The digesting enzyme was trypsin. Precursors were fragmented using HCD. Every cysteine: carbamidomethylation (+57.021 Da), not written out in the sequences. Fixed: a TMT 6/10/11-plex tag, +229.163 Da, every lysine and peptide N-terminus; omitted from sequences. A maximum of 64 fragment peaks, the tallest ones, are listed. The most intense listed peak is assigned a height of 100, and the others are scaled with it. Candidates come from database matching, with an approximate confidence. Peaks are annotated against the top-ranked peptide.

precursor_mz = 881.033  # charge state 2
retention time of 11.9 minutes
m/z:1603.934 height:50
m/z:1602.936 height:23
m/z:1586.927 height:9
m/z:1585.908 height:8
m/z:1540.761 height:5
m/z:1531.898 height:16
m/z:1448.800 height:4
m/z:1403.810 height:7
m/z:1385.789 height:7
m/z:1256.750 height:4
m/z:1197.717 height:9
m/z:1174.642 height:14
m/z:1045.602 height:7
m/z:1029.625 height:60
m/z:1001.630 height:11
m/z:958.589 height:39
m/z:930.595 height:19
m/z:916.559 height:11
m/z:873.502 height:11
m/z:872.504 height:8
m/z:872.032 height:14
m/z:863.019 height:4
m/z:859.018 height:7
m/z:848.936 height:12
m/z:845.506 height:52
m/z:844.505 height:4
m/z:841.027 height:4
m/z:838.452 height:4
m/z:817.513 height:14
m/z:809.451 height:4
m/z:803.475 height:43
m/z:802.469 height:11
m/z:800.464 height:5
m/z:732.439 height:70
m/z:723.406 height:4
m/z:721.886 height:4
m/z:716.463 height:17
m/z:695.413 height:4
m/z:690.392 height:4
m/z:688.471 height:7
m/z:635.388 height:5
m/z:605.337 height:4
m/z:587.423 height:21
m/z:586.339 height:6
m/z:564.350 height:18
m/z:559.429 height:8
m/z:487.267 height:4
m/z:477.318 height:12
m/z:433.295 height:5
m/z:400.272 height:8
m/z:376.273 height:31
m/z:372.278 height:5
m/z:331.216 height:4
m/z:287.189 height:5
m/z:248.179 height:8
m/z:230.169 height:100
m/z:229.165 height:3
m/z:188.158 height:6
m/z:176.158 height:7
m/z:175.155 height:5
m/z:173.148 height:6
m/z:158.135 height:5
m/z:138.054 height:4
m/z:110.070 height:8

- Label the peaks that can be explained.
  - 376.273: y1 +K
- 477.318: y2 +T
- 564.350: y3 +S
- 635.388: y4 +A
- 732.439: y5 +P
- 803.475: y6 +A
- 916.559: y7 +I
- 1045.602: y8 +E
- 1174.642: y9 +E
- 587.423: b1 +K
- 716.463: b2 +E
- 845.506: b3 +E
- 958.589: b4 +I
- 1029.625: b5 +A
- 1197.717: b7 +PA
- 1385.789: b9 +ST
- 559.429: a1
- 688.471: a2
- 817.513: a3
- 930.595: a4
- 1001.630: a5
- 872.032: precursor-H2O^2
- 230.169: whole tag

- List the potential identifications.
  KEEIAPASTK
ID confidence: 99%